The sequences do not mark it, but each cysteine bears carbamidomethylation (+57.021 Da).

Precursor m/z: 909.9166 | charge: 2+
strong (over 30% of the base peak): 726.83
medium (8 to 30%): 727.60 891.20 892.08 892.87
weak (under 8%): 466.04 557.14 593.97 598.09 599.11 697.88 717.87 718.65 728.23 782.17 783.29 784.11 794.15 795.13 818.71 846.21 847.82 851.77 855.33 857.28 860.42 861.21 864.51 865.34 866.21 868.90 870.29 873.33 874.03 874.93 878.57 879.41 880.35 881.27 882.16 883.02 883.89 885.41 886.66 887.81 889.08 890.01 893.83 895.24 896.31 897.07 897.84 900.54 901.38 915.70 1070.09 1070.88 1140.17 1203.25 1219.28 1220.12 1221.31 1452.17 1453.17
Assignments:
726.83,y12²⁺
783.29,y13²⁺
896.31,y7
Putative peptide: (pyro)-QAAIPSEQDNSTQQYR
How sure: 0.90
Elemental formula: C75H115N23O30
Precursor error: +0.3 ppm
Backbone bonds with an ion: 3 of 15
Observed mass: 1817.819 Da

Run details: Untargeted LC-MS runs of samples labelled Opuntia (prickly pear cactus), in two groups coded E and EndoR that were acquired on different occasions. Proteins were proteolysed with trypsin. Precursors were fragmented using CID. MS2 resolution: low (0.5 m/z tolerance).